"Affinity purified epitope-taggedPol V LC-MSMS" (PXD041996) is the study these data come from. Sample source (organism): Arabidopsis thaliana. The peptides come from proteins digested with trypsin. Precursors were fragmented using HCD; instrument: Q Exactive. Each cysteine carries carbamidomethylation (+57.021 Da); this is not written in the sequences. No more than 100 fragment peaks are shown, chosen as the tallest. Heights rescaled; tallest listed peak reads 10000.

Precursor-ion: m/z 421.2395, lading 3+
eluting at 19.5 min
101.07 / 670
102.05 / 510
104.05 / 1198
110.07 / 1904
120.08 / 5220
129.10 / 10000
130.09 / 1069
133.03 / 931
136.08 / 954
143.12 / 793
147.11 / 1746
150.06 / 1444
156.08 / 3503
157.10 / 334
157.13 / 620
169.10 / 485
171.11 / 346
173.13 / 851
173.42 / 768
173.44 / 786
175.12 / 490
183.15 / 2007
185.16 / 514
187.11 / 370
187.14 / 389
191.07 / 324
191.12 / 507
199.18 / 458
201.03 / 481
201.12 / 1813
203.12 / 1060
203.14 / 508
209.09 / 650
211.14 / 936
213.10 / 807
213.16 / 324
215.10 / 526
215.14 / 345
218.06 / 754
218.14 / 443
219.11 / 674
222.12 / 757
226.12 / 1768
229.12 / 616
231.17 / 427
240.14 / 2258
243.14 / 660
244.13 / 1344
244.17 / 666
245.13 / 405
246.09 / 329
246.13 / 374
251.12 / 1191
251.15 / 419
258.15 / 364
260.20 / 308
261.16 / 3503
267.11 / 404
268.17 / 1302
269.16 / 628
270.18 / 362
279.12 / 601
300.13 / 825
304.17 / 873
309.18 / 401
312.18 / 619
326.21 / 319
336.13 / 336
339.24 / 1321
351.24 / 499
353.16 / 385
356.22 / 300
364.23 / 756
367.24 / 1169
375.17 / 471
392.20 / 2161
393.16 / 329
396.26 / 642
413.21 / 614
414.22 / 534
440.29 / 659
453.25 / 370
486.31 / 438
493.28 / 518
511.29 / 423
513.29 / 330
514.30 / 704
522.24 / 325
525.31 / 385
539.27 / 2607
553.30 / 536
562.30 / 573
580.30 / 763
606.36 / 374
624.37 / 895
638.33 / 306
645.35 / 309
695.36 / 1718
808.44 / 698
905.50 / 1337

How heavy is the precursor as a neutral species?
M = (m/z − 1.00728) × 3 = 1260.697 Da.

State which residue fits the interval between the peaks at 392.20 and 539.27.
Here the gap is 147.07, a match for phenylalanine (F) with its residue mass of 147.07.

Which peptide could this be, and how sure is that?
VEKPLGVFMNK (confidence 0.99)

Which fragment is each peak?
y1-H2O 129.10 | imm F 120.08 | y2 261.16 | y4 539.27 | y3 392.20 | a2 201.12 | y1 147.11 | y6 695.36 | y2-NH3 244.13 | y8 905.50 | int(KPL) 339.24 | int(PLG) 268.17 | imm M 104.05 | int(PLGV) 367.24 | y1-NH3 130.09 | b6 624.37 | int(GVF) 304.17 | int(PLGVF) 514.30 | y7 808.44 | int(KPLG) 396.26 | b2 229.12 | imm E 102.05 | y3-NH3 375.17 | b6-H2O 606.36 | y8²⁺ 453.25 | int(LGV) 270.18 | y4-NH3 522.24 | int(PLGVFM) 645.35 | y5 638.33

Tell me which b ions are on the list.
b2 and b6.

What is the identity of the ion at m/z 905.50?
What appears at m/z 905.50 is y8, namely the last 8 residues (PLGVFMNK), charge 1+.

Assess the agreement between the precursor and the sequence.
Compared with the calculated m/z (421.2373), the error amounts to +5.3 ppm.

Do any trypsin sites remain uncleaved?
No missed sites.